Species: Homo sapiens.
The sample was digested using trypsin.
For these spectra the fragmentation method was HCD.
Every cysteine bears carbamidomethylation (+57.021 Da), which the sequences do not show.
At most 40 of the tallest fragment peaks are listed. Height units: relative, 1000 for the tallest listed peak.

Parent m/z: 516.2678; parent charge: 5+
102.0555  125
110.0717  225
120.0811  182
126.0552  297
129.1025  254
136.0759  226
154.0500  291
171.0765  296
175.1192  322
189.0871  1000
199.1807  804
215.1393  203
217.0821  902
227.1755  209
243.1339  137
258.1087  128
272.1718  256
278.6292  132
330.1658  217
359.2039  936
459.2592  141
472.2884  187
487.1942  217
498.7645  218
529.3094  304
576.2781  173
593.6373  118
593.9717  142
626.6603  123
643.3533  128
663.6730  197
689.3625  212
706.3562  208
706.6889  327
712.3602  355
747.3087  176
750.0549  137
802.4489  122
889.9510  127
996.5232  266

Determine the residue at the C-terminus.
R, that is, arginine.

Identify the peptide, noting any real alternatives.
SELIEQVMKEEHKPQQNGISPR
How sure: 99%
Other possibilities: none

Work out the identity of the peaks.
[(175.1192, "y1"), (272.1718, "y2"), (359.2039, "y3"), (472.2884, "y4"), (529.3094, "y5"), (643.3533, "y6"), (996.5232, "y9"), (498.7645, "y9 2+"), (889.9510, "y15 2+"), (593.6373, "y15 3+"), (626.6603, "y16 3+"), (712.3602, "y18 3+"), (750.0549, "y19 3+"), (217.0821, "b2"), (330.1658, "b3"), (189.0871, "a2"), (199.1807, "int. LI-CO"), (215.1393, "int. EL-CO"), (227.1755, "int. LI"), (243.1339, "int. EL"), (258.1087, "int. EQ"), (102.0555, "imm. E"), (110.0717, "imm. H"), (593.9717, "y15 3+ isotope")]
Probably co-isolated: HFDSPYLLYHEK, 3+, precursor 516.92. Ions: b4 487.1942, y4 576.2781, y5 689.3625, b6 747.3087, y6 802.4489